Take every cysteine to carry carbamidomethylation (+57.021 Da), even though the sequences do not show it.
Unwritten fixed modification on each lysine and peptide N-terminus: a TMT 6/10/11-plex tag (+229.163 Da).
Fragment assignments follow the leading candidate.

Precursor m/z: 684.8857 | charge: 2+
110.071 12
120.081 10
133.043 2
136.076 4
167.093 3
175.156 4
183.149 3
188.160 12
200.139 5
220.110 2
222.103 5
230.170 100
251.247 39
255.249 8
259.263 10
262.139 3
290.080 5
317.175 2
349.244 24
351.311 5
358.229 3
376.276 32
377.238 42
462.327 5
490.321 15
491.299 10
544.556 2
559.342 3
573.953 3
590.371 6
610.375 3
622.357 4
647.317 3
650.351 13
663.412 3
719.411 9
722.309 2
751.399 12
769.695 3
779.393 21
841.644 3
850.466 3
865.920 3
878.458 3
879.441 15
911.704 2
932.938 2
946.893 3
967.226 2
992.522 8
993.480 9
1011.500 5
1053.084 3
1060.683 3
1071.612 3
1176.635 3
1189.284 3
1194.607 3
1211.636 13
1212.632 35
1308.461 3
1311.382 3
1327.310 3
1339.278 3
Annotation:
| m/z | ion |
|---|---|
| 376.276 | y1+ |
| 491.299 | y2+ |
| 590.371 | y3+ |
| 719.411 | y4+ |
| 879.441 | y5+ |
| 992.522 | y6+ |
| 377.238 | b1+ |
| 490.321 | b2+ |
| 650.351 | b3+ |
| 779.393 | b4+ |
| 878.458 | b5+ |
| 993.480 | b6+ |
| 349.244 | a1+ |
| 462.327 | a2+ |
| 622.357 | a3+ |
| 751.399 | a4+ |
| 850.466 | a5+ |
| 120.081 | imm(F) |
| 133.043 | imm(C(cam)) |
| 230.170 | intact tag |
Proposed sequence: FICEVDK
Estimated probability: 99%
Formula: C56[13C]8H103N11[15N]2O17S | Calculated mass: 1367.7525 Da | Precursor error: +3.2 ppm | Bond coverage: 6 of 6

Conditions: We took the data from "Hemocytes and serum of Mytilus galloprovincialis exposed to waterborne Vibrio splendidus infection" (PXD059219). This sample is of Mytilus galloprovincialis origin. Cleaved with trypsin. Acquisition was done on LTQ Orbitrap Elite.